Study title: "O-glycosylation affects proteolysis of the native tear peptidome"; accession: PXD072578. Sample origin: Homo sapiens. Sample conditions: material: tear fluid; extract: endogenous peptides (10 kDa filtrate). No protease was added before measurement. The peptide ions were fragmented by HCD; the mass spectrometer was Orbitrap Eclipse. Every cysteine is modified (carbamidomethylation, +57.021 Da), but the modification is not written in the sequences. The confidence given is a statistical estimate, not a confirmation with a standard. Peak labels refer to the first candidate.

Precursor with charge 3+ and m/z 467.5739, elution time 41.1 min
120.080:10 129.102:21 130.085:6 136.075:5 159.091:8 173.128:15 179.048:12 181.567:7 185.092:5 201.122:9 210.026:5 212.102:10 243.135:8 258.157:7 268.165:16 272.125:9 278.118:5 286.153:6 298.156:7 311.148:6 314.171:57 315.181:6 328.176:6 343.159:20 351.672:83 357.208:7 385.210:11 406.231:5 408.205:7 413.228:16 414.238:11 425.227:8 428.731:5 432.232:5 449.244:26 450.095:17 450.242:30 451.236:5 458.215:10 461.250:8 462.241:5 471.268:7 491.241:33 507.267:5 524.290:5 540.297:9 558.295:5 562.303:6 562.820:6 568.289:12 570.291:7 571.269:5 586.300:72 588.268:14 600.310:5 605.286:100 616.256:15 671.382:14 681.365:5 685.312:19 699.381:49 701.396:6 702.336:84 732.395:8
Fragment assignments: W immonium 159.09; y1 179.05; PN internal 212.10; VGD internal 272.13; y2 278.12; WV internal 286.15; b2-NH3 298.16; b2 315.18; NGR internal 328.18; y6-NH3++ 343.16; y6++ 351.67; VGDL internal 385.21; y7++ 408.21; PNGR internal 425.23; b4 471.27; y4 491.24; b10++ 562.30; b5-H2O 568.29; b5 586.30; y5-NH3 588.27; y5 605.29; b6-H2O 681.37; y6-NH3 685.31; b6 699.38; y6 702.34
Likeliest peptide: KWVGDLPNGRVC [99%]
Modifications: only the fixed ones
Theoretical neutral mass: 1399.7031 Da
Precursor mass error: -2.3 ppm
Backbone bonds with an ion: 8 of 11
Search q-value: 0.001
Organism: Homo sapiens
Neutral mass: 1399.700 Da
Residues whose order the peaks leave open: K1-W2, V3-G4, G9-R10